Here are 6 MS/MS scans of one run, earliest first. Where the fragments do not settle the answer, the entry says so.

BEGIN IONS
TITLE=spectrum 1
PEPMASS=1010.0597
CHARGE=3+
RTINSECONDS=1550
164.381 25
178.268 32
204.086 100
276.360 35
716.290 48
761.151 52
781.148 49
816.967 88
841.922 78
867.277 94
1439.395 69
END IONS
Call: none found

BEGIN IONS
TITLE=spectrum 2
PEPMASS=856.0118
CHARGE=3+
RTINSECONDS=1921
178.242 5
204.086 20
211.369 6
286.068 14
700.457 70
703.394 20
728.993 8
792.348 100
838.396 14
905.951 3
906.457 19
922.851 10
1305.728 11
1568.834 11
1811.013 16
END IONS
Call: unidentified

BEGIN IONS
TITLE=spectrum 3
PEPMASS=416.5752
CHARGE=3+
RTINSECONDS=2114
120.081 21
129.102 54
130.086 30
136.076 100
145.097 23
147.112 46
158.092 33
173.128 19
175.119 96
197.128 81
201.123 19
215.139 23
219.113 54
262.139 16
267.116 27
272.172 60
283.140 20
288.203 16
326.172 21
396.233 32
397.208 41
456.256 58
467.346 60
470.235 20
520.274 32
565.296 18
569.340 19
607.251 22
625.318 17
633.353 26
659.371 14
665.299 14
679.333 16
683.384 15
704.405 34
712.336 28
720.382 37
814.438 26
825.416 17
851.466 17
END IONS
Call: not identified

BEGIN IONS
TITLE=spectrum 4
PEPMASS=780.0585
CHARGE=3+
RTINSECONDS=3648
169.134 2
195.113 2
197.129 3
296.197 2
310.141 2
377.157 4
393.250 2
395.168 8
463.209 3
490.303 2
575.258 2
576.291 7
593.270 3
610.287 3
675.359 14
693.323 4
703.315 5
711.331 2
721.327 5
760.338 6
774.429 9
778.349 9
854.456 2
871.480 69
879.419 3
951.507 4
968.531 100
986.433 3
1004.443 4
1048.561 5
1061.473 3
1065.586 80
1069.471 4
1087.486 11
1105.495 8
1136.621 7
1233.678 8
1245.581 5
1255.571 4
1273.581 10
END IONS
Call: unidentified

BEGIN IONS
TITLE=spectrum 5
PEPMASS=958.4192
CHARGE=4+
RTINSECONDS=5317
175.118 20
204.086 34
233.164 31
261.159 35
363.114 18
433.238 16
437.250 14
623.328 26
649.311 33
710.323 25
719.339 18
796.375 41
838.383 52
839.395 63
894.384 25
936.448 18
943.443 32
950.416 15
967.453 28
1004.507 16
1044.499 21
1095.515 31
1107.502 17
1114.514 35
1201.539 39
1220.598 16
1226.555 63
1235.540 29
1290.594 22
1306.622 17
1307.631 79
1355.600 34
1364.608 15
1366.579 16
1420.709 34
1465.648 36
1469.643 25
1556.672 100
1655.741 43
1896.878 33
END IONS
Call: unassigned

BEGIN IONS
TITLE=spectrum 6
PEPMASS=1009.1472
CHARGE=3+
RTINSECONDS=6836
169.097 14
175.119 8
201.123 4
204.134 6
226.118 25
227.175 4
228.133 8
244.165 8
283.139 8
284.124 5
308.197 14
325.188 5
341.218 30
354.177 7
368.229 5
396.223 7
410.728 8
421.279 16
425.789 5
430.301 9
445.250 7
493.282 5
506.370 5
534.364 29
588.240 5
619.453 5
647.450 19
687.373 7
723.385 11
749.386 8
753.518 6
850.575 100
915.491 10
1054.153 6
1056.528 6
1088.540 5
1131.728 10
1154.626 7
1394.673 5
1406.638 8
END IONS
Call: no confident match

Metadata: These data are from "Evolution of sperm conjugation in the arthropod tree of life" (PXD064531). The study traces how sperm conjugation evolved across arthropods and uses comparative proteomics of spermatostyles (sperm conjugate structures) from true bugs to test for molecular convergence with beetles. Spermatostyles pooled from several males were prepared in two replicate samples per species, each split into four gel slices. Experimental condition: organism: Cuerna striata; material: spermatostyles (pooled from several males); extract: SDS-PAGE gel slice, in-gel tryptic digest; fraction: gel slice 3. Proteolytic enzyme: trypsin. MS used: Orbitrap Fusion Lumos.